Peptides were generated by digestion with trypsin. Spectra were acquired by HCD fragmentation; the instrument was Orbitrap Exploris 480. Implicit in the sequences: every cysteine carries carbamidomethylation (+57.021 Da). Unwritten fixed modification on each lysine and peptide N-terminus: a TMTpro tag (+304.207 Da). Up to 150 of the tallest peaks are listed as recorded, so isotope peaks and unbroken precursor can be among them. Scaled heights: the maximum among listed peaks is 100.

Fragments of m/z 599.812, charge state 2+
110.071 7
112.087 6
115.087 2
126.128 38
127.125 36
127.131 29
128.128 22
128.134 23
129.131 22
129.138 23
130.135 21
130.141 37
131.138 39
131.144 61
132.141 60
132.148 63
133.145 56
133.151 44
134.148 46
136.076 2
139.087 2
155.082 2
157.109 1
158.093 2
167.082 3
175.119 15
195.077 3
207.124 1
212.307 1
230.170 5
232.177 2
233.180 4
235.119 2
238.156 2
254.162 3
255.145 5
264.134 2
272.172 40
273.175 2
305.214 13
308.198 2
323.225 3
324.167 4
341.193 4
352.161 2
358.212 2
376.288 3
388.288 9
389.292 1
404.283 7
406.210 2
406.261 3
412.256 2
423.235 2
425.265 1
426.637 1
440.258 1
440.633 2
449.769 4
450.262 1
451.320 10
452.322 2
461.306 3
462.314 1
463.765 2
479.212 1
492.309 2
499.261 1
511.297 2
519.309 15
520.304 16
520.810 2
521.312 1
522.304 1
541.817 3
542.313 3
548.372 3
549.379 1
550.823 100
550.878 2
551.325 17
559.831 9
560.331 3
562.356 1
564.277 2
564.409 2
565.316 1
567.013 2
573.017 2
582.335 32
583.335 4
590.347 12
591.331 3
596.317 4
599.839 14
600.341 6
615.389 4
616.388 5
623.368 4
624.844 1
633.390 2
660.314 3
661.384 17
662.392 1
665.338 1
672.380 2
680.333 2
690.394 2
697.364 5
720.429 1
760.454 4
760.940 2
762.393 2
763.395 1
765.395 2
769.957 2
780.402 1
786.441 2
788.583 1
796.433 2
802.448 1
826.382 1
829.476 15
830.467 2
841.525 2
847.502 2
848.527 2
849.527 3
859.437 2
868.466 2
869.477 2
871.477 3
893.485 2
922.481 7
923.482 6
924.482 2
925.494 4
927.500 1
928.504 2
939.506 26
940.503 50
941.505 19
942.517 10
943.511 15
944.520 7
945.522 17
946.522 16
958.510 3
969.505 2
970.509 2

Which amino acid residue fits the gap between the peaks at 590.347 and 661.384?
A residue mass of 71.037, that of alanine (A), matches the observed gap of 71.037.

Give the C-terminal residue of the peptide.
R, arginine.

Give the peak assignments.
* 112.087 = R-NH3 immonium
* 126.128 = reporter ion
* 127.125 = reporter ion
* 127.131 = reporter ion
* 128.128 = reporter ion
* 128.134 = reporter ion
* 129.131 = reporter ion
* 129.138 = reporter ion
* 130.135 = reporter ion
* 130.141 = reporter ion
* 131.138 = reporter ion
* 131.144 = reporter ion
* 132.141 = reporter ion
* 132.148 = reporter ion
* 133.145 = reporter ion
* 133.151 = reporter ion
* 134.148 = reporter ion
* 157.109 = y1-H2O
* 158.093 = y1-NH3
* 175.119 = y1
* 254.162 = y2-H2O
* 255.145 = y2-NH3
* 272.172 = y2
* 273.175 = y2 13C
* 305.214 = cleaved tag
* 341.193 = y3-H3PO4
* 376.288 = a1
* 404.283 = b1
* 440.258 = y4-H3PO4
* 511.297 = y5-H3PO4
* 519.309 = b2
* 550.823 = prec-H3PO4^2+
* 551.325 = prec-H3PO4^2+ 13C
* 562.356 = a3
* 582.335 = y6-H3PO4
* 583.335 = y6-H3PO4 13C
* 590.347 = b3
* 633.390 = a4
* 661.384 = b4
* 662.392 = b4 13C
* 697.364 = y7-H3PO4
* 760.454 = b5
* 829.476 = b6-H3PO4

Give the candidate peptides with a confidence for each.
VDAAVS(ph)PR
Conf.: high, 99%

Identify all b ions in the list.
b1, b2, b3, b4 and b5.

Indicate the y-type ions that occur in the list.
y1 and y2.

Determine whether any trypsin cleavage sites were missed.
The peptide contains none.

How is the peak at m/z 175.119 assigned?
The peak at m/z 175.119 is y1: the last residue (R), charge 1+.